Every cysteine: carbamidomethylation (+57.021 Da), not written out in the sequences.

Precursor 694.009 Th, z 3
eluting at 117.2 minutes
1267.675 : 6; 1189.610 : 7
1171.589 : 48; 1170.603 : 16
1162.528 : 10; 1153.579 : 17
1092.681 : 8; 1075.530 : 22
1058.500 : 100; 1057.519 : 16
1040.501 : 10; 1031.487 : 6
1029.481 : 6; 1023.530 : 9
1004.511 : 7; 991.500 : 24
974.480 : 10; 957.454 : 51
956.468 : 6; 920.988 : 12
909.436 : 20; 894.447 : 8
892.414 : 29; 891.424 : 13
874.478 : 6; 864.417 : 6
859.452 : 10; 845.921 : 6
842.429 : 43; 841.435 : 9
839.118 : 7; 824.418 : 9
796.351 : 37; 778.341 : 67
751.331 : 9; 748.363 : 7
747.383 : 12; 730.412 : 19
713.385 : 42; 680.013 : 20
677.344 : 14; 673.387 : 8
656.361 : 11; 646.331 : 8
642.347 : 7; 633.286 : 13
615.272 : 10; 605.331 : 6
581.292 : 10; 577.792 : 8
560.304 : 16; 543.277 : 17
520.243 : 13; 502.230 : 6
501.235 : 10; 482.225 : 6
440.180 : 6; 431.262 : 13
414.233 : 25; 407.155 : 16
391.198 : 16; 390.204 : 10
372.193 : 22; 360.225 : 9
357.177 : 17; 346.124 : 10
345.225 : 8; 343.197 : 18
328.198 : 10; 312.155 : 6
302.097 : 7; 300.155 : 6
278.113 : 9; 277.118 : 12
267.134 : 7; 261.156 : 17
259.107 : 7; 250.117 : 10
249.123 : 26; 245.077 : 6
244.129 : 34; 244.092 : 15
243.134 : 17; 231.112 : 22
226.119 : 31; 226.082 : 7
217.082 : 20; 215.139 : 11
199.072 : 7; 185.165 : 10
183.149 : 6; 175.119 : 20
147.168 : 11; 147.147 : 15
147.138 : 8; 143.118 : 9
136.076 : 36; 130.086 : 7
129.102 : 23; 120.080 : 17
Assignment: unassigned

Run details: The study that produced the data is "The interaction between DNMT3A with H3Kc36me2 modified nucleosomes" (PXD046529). Species: Homo sapiens. Sample details: material: recombinant DNMT3A1 (1-427) in complex with H3Kc36me2 nucleosomes; treatment: EDC/sulfo-NHS cross-linking; extract: gel bands above DNMT3A1 1-427, tryptic digest. The sample was digested using trypsin. MS used: Orbitrap Fusion Lumos.